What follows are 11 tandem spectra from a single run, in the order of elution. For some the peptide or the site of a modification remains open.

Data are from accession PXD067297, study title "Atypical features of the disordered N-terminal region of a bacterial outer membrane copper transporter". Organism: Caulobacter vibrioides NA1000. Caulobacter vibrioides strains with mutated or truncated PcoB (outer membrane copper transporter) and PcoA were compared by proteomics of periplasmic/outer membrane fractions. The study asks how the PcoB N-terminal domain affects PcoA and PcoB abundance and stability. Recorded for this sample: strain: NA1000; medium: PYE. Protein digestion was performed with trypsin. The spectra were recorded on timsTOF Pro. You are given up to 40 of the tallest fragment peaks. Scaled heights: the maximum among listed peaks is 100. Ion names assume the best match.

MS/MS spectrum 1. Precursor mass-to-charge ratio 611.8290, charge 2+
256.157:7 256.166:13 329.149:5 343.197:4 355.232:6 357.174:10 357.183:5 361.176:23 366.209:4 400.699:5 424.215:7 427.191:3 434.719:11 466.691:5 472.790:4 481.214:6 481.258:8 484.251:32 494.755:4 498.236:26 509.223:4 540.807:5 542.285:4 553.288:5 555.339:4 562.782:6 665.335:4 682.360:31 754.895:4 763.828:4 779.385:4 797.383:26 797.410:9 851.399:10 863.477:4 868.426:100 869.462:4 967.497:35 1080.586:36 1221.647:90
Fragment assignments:
256.166  b3
355.232  b4
357.174  int. VADA
434.719  y8++
481.214  y4-NH3
484.251  y9++
498.236  y4
665.335  y6-NH3
682.360  y6
779.385  y7-H2O
797.383  y7
851.399  y8-NH3
868.426  y8
967.497  y9
1080.586  y10
First choice: AALVADAIHGQ[+0.9840]R 95%
Mods: deamidation on Q11 | Chemical formula: C52H87N17O17 | Intensity explained: 61% | From protein: Chemotaxis protein CheA (cheAI, A0A0H3C5E9) | Order not fixed by the main ion series: A7-I8, H9-R12

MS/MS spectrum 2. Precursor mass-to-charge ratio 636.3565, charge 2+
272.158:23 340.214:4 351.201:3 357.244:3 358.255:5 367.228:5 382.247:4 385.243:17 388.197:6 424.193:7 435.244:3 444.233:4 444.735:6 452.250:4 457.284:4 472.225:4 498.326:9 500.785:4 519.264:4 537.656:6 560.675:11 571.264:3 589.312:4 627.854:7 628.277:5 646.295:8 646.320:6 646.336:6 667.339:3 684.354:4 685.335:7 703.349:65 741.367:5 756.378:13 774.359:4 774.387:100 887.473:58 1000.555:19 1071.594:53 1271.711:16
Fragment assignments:
272.158  b3
351.201  y3
367.228  b4-H2O
385.243  b4
444.233  y9++
452.250  y4
498.326  b5
500.785  y10++
589.312  y5
627.854  p-NH3++
646.336  y6
685.335  y7-H2O
703.349  y7
756.378  y8-H2O
774.387  y8
887.473  y9
1000.555  y10
1071.594  y11
1271.711  p
First choice: TVALIAGGHTFGK 99%
Mods: none | Chemical formula: C58H94N16O16 | Intensity explained: 80% | From protein: Catalase-peroxidase (katG, O31066) | Termini: one end was not made by the enzyme | Order not fixed by the main ion series: T1-V2, F11-K13

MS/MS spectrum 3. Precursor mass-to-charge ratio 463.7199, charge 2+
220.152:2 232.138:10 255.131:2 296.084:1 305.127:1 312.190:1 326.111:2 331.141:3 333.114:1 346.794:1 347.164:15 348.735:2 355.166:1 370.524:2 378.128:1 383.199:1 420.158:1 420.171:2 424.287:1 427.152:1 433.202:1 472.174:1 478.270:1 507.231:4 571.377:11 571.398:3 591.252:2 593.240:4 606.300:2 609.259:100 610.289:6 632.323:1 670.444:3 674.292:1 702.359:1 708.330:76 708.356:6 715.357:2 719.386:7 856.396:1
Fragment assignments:
232.138  y2
347.164  y3
378.128  int. FDD
591.252  y5-H2O
609.259  y5
708.330  y6
First choice: AFVFDDGR 95%
Mods: none | Chemical formula: C42H59N11O13 | Intensity explained: 71% | From protein: Zn-dependent protease TldD (CCNA_03522, A0A0H3CDI5) | Termini: one end was not made by the enzyme | Order not fixed by the main ion series: A1-F2, F4-D5, G7-R8

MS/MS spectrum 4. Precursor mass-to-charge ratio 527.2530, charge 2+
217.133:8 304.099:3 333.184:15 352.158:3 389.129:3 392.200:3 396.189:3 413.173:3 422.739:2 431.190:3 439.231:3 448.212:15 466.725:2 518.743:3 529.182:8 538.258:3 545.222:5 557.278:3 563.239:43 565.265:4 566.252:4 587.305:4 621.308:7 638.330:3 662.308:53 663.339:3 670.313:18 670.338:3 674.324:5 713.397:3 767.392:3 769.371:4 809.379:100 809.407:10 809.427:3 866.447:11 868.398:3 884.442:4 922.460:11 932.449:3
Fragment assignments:
217.133  a2
333.184  y3
389.129  int. DDAS
392.200  b3
396.189  y7-H2O++
431.190  y4-NH3
448.212  y4
518.743  p-NH3++
545.222  y5-H2O
563.239  y5
662.308  y6
809.379  y7
922.460  y8
First choice: MIFVDDASR 99%
Mods: none | Chemical formula: C45H72N12O15S | Intensity explained: 68% | From protein: Glycosyl transferase family protein (CCNA_00502, A0A0H3C700) | Termini: one end was not made by the enzyme | Order not fixed by the main ion series: A7-R9

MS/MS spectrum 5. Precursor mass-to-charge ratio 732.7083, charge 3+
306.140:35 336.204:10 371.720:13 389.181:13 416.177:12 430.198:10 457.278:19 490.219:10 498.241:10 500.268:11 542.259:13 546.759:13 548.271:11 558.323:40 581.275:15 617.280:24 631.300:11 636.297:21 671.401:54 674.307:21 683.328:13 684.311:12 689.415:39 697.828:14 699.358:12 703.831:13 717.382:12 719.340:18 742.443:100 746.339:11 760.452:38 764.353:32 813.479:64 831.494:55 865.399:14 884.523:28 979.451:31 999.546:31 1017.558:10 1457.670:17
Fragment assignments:
306.140  b3
336.204  y6-H2O++
371.720  y7-H2O++
389.181  b4-H2O
457.278  y4-H2O
500.268  y10-H2O++
558.323  y5-H2O
636.297  b6
671.401  y6-H2O
689.415  y6
742.443  y7-H2O
746.339  b7-H2O
760.452  y7
764.353  b7
813.479  y8-H2O
831.494  y8
865.399  b8
884.523  y9-H2O
979.451  b10
999.546  y10-H2O
1017.558  y10
First choice: AYATQTQTGGLSDAAALTNTLK 90%
Mods: none | Chemical formula: C93H154N26O35 | Intensity explained: 72% | From protein: S-layer protein (rsaA, P35828) | Termini: one end was not made by the enzyme | Order not fixed by the main ion series: A1-A3, T4-T6, L11-S12, D13-A14, L17-K22

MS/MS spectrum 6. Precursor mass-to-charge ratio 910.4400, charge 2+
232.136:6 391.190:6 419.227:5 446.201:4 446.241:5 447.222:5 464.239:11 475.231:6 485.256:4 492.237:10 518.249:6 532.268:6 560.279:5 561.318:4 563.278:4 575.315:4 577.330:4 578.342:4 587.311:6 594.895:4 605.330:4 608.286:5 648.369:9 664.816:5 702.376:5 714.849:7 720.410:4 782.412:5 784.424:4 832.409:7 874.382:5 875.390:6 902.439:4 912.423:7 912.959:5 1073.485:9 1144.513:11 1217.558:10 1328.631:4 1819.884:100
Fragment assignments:
232.136  y2
492.237  b5
587.311  b6-H2O
605.330  b6
608.286  y12++
664.816  y13++
874.382  y8
1073.485  y10
1144.513  y11
1328.631  y13
1819.884  p
First choice: TGSFVLAAAQGGFHEDGR 85%; other 15%
Mods: none | Chemical formula: C79H118N24O26 | Intensity explained: 50% | From protein: Carbon-nitrogen hydrolase family protein (CCNA_00871, A0A0H3C805) | Termini: one end was not made by the enzyme | Order not fixed by the main ion series: T1-V5, A9-Q10, G11-D16, G17-R18

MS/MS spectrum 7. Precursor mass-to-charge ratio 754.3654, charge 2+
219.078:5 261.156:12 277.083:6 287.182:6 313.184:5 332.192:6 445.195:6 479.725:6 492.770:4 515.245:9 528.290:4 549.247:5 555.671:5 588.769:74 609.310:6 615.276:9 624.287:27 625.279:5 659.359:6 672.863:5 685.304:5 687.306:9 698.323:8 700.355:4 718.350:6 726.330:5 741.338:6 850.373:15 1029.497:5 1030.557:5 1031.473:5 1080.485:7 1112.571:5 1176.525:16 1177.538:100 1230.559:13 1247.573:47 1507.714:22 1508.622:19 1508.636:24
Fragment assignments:
219.078  int. AM[+15.9949]
261.156  b2
277.083  y2-H2O
332.192  b3
588.769  y11++
615.276  y12-H2O++
624.287  y12++
687.306  y6
850.373  y7
1029.497  b10
1176.525  y11
1247.573  y12
1507.714  p
First choice: FLAPGTAYAHIAM[+15.9949]E 75%; other 25%

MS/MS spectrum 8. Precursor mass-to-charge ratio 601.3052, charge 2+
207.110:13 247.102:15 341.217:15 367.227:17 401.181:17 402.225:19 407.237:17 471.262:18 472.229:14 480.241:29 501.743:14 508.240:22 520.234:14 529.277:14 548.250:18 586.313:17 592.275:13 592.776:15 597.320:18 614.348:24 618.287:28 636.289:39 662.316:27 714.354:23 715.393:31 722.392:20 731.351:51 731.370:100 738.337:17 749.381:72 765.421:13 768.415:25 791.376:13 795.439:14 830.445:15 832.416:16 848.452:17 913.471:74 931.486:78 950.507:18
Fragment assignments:
207.110  a2
341.217  int. QLV
508.240  b5
618.287  b6-H2O
731.370  b7-H2O
749.381  b7
765.421  y7
830.445  b8-H2O
848.452  b8
931.486  b9-H2O
First choice: AYTTAQLVTAY 99%
Mods: none | Chemical formula: C55H84N12O18 | Intensity explained: 36% | From protein: S-layer protein (rsaA, P35828) | Termini: one end was not made by the enzyme | Order not fixed by the main ion series: A1-T4, Q6-L7, T9-Y11

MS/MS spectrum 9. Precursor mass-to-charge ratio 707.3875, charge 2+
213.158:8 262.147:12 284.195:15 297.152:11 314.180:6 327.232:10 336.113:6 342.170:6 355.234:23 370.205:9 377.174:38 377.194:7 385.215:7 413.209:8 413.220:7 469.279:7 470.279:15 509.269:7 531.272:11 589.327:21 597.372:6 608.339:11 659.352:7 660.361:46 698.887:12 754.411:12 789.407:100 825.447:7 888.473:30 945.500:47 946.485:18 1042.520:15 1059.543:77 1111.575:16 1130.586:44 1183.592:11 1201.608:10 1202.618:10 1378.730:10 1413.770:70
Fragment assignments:
213.158  b2
262.147  y2
284.195  b3
355.234  b4
370.205  int. LAAN
377.174  y3
469.279  b5
509.269  b6-NH3
589.327  y5
608.339  b7-NH3
660.361  y6
698.887  p-NH3++
754.411  b8
789.407  y7
825.447  b9
888.473  y8
945.500  y9
1042.520  y10-NH3
1059.543  y10
1130.586  y11
1183.592  y12-H2O
1201.608  y12
1202.618  y12 isotope
1413.770  p
First choice: VLAANGVEALVDSR 99%
Mods: none | Chemical formula: C60H104N18O21 | Intensity explained: 81% | From protein: Phosphoglucomutase (CCNA_00083, A0A0H3C2P3) | Termini: one end was not made by the enzyme | Order not fixed by the main ion series: V1-L2, L10-V11, S13-R14

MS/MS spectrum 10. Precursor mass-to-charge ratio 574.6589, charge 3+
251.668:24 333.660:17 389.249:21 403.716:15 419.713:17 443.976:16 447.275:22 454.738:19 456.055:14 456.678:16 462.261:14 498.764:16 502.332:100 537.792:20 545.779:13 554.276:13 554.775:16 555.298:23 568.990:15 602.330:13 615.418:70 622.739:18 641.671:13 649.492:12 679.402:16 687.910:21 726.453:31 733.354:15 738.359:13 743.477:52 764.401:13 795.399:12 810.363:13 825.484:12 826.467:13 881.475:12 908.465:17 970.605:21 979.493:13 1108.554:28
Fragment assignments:
251.668  y4++
389.249  y3
454.738  b9++
502.332  y4
545.779  b11-NH3++
554.276  b11++
554.775  b11++ isotope
568.990  p-NH3+++
615.418  y5
679.402  y13-NH3++
687.910  y13++
726.453  y6-NH3
743.477  y6
908.465  b9
970.605  y9
979.493  b10
First choice: AFEPHGIGVAQILLTR 90%
Mods: none | Chemical formula: C79H128N22O21 | Intensity explained: 55% | From protein: Glutamate 5-kinase (proB, B8GYI6) | Termini: one end was not made by the enzyme | Order not fixed by the main ion series: A1-E3, P4-I7, G8-V9, L14-R16

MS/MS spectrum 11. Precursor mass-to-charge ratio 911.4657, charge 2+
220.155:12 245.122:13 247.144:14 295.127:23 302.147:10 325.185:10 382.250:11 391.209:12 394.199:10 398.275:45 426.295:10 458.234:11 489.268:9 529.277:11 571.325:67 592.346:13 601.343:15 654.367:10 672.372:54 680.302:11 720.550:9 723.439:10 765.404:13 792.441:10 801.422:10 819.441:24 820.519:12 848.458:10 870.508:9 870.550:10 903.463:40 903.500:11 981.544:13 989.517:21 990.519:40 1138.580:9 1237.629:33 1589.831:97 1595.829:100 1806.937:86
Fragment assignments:
295.127  y2
394.199  y3
723.439  b8
870.508  b9
First choice: IAAGLPLSFTQDDVVFE 85%; other 15%
Mods: none | Chemical formula: C84H128N18O27 | Intensity explained: 6% | From protein: Biotin carboxylase (CCNA_01961, A0A0H3CAS3) | Termini: one end was not made by the enzyme | Order not fixed by the main ion series: I1-S8, T10-V14, F16-E17